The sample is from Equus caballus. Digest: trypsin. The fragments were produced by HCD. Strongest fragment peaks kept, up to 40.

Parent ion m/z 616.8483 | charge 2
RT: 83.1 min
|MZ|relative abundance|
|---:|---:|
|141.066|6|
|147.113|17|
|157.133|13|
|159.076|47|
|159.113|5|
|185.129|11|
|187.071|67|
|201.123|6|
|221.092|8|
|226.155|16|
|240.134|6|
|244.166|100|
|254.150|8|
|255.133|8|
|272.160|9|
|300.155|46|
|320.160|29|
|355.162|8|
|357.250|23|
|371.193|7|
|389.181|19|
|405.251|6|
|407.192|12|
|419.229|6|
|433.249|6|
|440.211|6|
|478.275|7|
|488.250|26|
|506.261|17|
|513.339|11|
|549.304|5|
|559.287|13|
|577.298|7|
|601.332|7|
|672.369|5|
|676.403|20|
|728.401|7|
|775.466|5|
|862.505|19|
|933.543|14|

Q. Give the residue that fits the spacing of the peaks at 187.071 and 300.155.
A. Spacing 113.084 -> leucine or isoleucine (L/I), residue mass 113.084.

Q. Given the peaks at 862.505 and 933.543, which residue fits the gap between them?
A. The gap amounts to 71.038; the matching residue is alanine (A) at residue mass 71.037.

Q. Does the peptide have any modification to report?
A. No, there is none to report.

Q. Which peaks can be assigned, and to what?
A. 147.113 = y1, 157.133 = int AL-CO, 159.076 = a2, 185.129 = int AL, 187.071 = b2, 221.092 = int YG, 226.155 = y2-H2O, 244.166 = y2, 272.160 = a3, 300.155 = b3, 320.160 = int VYG, 357.250 = y3, 371.193 = b4, 407.192 = int SVYG, 419.229 = int VYGV, 440.211 = b5-H2O, 513.339 = y5, 676.403 = y6, 775.466 = y7, 862.505 = y8, 933.543 = y9

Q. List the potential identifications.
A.
* DALASVYGVIPK [0.99]